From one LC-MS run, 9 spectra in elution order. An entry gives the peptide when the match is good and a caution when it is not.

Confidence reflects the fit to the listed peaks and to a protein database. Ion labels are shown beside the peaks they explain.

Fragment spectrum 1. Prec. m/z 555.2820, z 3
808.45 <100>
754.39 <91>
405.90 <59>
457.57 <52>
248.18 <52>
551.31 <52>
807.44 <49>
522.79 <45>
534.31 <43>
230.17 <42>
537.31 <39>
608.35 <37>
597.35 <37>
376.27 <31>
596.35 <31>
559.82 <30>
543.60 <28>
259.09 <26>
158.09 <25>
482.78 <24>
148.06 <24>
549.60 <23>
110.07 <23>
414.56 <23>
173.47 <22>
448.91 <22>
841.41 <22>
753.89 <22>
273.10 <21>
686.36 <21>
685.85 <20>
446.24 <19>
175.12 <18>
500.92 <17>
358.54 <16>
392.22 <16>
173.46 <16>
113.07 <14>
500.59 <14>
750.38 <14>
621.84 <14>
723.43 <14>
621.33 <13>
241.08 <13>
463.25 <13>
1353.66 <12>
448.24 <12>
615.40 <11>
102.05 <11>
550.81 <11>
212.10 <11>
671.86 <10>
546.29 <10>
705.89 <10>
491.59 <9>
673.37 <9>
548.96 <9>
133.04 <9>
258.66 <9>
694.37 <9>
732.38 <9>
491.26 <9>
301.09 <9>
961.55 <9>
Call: not identified

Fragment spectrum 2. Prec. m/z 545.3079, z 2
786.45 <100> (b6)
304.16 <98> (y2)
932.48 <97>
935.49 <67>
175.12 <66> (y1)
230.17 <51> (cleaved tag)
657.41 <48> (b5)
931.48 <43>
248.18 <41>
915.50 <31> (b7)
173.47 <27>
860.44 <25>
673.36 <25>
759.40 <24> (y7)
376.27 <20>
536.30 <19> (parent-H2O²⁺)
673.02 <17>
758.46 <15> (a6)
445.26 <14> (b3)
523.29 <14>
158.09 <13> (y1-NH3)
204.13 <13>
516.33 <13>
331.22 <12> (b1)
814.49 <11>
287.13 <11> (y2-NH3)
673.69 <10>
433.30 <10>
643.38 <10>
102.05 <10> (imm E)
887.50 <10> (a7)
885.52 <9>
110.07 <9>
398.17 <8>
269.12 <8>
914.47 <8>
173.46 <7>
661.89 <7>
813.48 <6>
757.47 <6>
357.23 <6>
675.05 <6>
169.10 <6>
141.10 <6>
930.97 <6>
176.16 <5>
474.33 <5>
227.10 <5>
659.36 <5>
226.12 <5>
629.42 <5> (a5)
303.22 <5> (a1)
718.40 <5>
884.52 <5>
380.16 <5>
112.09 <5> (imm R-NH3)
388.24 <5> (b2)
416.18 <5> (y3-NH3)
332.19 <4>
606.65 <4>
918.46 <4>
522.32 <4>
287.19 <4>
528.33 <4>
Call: [TMT6plex]-TGGVIEER
Match probability: 75%
Alternative assignments: something else, 25%

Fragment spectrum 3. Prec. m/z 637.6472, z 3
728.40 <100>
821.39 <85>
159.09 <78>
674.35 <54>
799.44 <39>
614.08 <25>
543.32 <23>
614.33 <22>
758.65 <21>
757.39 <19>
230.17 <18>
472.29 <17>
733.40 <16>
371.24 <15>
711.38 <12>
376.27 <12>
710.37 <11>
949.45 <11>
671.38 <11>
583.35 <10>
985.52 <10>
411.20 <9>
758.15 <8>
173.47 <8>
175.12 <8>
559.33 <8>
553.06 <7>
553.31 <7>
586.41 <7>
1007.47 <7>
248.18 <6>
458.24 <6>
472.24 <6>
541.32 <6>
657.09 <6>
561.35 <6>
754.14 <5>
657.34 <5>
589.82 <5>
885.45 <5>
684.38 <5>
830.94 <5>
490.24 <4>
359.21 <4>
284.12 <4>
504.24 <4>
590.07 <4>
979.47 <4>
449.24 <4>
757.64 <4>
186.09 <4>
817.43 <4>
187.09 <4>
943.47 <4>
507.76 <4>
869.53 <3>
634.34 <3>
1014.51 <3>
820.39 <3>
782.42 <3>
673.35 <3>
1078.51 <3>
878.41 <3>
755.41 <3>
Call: no confident match

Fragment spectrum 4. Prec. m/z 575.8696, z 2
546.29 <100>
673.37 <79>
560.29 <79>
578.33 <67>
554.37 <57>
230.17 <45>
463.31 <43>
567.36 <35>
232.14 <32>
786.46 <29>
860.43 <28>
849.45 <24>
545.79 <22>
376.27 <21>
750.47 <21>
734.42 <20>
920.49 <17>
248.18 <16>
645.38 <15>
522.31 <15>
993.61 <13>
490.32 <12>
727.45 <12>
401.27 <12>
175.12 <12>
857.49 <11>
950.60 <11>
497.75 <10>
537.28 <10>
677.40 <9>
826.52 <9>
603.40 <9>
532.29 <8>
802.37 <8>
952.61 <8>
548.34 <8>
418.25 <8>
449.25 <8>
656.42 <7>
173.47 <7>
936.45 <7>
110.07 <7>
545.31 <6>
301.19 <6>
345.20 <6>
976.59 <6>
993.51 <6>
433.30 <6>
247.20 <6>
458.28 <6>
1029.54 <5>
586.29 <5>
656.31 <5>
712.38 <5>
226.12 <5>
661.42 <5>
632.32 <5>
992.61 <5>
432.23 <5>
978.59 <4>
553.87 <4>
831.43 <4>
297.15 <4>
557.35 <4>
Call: no peptide assigned

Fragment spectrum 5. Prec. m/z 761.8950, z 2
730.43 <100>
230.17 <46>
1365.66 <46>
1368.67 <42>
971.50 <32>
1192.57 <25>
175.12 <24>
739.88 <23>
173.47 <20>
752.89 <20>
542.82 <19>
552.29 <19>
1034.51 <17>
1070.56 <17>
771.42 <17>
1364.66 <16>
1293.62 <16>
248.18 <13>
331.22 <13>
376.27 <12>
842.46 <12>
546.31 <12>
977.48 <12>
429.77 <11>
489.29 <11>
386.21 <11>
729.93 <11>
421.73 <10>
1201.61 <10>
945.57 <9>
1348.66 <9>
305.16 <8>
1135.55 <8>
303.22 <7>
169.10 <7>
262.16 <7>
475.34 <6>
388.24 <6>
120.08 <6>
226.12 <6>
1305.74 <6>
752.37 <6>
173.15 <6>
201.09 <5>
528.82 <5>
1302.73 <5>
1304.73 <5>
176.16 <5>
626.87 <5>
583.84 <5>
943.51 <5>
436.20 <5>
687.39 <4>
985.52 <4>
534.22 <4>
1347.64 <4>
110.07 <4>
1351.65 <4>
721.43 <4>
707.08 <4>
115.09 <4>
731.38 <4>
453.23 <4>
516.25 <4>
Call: unknown

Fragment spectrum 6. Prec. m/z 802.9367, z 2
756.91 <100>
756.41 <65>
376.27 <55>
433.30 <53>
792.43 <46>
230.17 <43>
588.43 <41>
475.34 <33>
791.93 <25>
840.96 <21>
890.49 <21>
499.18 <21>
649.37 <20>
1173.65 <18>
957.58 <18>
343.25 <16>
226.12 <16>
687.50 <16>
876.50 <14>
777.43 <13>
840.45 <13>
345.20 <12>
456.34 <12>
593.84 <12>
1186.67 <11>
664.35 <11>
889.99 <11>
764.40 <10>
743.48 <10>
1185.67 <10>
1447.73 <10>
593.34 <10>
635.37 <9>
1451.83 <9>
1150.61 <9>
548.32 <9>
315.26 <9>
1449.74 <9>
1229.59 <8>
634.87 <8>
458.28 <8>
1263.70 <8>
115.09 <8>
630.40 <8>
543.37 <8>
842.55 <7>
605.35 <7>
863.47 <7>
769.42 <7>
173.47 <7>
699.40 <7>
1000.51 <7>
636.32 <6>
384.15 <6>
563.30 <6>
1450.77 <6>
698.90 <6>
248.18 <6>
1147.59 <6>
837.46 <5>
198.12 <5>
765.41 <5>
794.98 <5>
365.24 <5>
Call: no reliable match

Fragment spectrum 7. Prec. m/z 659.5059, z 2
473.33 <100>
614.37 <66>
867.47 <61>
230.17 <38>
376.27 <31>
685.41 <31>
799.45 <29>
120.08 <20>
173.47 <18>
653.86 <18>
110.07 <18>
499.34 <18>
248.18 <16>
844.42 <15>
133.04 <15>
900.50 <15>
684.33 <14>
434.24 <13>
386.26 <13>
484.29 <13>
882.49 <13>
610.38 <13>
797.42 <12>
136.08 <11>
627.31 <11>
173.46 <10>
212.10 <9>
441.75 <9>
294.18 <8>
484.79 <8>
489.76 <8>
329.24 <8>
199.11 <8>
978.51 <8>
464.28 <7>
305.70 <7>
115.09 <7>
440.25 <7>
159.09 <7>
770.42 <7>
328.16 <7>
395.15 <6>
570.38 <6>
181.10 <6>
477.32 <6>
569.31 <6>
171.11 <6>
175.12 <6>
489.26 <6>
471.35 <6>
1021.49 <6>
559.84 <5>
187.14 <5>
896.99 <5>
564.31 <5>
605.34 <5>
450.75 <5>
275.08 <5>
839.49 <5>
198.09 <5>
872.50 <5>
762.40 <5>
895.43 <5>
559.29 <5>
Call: no confident match

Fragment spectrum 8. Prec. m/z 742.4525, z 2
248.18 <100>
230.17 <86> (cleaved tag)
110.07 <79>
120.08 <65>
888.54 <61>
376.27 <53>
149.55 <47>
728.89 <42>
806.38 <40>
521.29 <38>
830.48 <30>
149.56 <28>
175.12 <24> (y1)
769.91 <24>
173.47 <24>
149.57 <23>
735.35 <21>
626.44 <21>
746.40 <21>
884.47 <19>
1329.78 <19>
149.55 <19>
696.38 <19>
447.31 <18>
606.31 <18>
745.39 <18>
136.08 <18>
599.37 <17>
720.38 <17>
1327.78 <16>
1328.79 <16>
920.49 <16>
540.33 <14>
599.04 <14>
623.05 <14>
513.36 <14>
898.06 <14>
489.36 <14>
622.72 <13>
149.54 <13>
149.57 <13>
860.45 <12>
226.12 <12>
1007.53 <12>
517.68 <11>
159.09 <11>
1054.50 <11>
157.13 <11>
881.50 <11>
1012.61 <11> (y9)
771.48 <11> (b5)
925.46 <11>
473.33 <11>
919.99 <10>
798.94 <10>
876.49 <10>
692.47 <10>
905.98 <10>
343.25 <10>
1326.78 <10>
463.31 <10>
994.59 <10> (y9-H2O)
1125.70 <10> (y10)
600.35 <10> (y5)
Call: [TMT6plex]-ELSVLISQIPR
Match probability: 55%
Alternative assignments: something else, 45%

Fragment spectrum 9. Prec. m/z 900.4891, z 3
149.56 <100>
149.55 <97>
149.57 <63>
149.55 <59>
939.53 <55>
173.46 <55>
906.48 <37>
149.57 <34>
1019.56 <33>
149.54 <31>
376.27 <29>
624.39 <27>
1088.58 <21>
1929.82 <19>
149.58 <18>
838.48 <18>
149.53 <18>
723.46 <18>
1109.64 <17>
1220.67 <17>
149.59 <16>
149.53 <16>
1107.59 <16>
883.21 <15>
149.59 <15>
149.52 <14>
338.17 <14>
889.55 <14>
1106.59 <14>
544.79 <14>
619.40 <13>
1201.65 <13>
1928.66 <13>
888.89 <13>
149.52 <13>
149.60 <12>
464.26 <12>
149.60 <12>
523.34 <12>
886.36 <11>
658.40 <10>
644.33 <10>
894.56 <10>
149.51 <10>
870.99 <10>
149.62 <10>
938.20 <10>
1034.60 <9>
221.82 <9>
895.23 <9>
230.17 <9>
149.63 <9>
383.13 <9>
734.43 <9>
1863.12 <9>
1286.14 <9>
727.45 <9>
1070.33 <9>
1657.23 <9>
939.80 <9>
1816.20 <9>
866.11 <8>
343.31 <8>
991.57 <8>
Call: not identified
Several fragments fit a peptide of similar m/z: [TMT6plex]-LYLDDGISLNQQGITDVTFK[TMT6plex] (3+, m/z 900.16): y1 376.27, y2 523.34, b3 619.40, y3 624.39, y4 723.46, b4 734.43, y5 838.48, b6 906.48, y6 939.53, b7 1019.56, b8 1106.59, y8 1109.64

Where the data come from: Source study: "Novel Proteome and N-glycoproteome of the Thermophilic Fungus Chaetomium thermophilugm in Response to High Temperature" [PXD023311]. The sample was obtained from Thermochaetoides thermophila. Sample conditions: strain: CGMCC 3.17990; material: mycelium; medium: CCM medium; time: 3 days growth; temperature: 30, 50 and 55 °C mixed in one TMT set; fraction: 5. Proteins were digested with trypsin. Instrument: Q Exactive Plus, HCD.